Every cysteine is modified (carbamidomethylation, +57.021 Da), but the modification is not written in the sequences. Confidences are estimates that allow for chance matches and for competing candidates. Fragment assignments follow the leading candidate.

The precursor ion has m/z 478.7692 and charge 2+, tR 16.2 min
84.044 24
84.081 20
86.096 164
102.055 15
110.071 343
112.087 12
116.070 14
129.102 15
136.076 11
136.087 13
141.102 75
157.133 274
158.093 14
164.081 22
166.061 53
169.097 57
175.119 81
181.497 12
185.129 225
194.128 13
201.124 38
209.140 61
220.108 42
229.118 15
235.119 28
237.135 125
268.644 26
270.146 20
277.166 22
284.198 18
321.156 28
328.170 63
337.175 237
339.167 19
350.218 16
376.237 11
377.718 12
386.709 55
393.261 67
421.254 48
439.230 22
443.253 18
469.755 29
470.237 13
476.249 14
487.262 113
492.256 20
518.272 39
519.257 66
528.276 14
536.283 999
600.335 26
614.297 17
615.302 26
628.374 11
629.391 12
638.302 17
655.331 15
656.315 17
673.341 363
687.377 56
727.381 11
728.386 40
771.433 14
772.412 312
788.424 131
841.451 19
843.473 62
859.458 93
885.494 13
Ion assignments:
536.283  y4
673.341  y5
110.071  imm H
772.412  y6
157.133  a2
337.175  y5 2+
185.129  b2
86.096  imm L/I
237.135  int VH
175.119  y1
393.261  a4
519.257  y4-NH3
328.170  y5-H2O 2+
209.140  int VH-CO
386.709  y6 2+
421.254  b4
518.272  y4-H2O
321.156  y2-NH3
235.119  int HP
268.644  y4 2+
439.230  y3
443.253  y7 2+
284.198  b3
656.315  y5-NH3
350.218  int IVH
655.331  y5-H2O
158.093  y1-NH3
885.494  y7
112.087  imm R-NH3
136.076  imm Y
Proposed sequence: AIVHPTYR (0.99)
Explained intensity: 75%; Cleavages seen: 6 of 7; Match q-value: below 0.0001; Observed mass: 955.524 Da

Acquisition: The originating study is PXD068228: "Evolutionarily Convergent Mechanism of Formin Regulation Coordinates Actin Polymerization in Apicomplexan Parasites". organism=Toxoplasma gondii ME49. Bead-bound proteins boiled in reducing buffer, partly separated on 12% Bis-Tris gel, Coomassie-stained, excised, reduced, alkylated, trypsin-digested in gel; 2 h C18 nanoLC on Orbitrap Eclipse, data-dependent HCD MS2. Conditions of this sample: strain: ME49; extract: in-gel tryptic digest. Proteolysis: trypsin. Instrument used: Orbitrap Eclipse.